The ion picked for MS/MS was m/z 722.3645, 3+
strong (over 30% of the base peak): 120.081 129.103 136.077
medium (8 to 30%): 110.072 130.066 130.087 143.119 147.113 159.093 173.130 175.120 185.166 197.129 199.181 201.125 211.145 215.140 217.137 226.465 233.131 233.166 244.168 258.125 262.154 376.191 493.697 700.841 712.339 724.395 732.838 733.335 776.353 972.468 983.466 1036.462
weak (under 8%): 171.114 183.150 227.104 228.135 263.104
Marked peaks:
- y1 +R, 175.120
- y7, 776.353
- y9 +PY, 1036.462
- y13 2+, 732.838
- b2 +FD, 263.104
- b3 +L, 376.191
- y7-CH4SO, 712.339
- y13-CH4SO 2+, 700.841
- imm F, 120.081
- imm Y, 136.077
- y13 2+ isotope, 733.335
Potential peptides: {"FDLLVLPPSFPYGGM[Oxidation]ENPR": 0.90}
Mods: oxidation on M15
Molecular formula: C101H149N23O28S
Theoretical neutral mass: 2164.0663 Da
Cleavages seen: 6 of 18
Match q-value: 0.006
Precursor neutral mass: 2164.072 Da
Residues whose order the peaks leave open: F1-D2, L4-L6, P7-F10, P11-Y12, G13-P18

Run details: The proteins underwent trypsin digestion. Fragmentation used: HCD.